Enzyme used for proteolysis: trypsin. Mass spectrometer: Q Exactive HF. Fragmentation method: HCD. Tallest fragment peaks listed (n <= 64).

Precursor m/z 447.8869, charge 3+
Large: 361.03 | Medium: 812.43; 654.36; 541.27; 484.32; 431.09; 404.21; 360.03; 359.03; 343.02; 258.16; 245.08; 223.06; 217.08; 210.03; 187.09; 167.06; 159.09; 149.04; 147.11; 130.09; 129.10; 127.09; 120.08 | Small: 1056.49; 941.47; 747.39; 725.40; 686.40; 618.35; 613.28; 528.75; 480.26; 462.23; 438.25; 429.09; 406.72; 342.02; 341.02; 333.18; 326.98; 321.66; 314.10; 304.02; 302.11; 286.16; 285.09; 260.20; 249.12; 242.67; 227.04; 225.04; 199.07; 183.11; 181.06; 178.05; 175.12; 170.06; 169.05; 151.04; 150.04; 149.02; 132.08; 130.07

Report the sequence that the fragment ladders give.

A neutral mass of 1340.639 Da follows from the precursor at m/z 447.8869 with charge 3+.

y series from the C-terminal end, starting value H2O + H+ (19.018):
y1 147.11: +128.09 = K
y? 333.18: +186.07 = a gap that fits W, or A + D, or E + G (order open)
y? 404.21: +71.03 = A
y? 541.27: +137.06 = H
y? 654.36: +113.09 = L/I
y? 725.40: +71.04 = A
y? 812.43: +87.03 = S
y? 941.47: +129.04 = E
y? 1056.49: +115.02 = D
Last y ion to whole peptide (MH+): 285.16 = a gap that fits E + R, or V + W (order open)

Combined: {285.16}DESALHA{186.07}K. These steps give only the mass of each gap. L = Leu or Ile.

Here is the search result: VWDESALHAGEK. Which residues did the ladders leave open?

VW weighs 285.148, for the gap of 285.16.
GE weighs 186.064, for the gap of 186.07.
Total: 1340.636 Da calculated, 1340.639 Da from the precursor.

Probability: 0.98
Ion assignments: Imm-W = 159.09, y1 = 147.11, y8 = 812.43, y5 = 541.27, y4 = 404.21, a2 = 258.16, y1-H2O = 129.10, y1-NH3 = 130.09, y6 = 654.36, y11-NH3 2+ = 613.28, y7 = 725.40, y10 = 1056.49, y3 = 333.18, y9 = 941.47, b2 = 286.16, y10 2+ = 528.75, y8 2+ = 406.72, y9-H2O 2+ = 462.23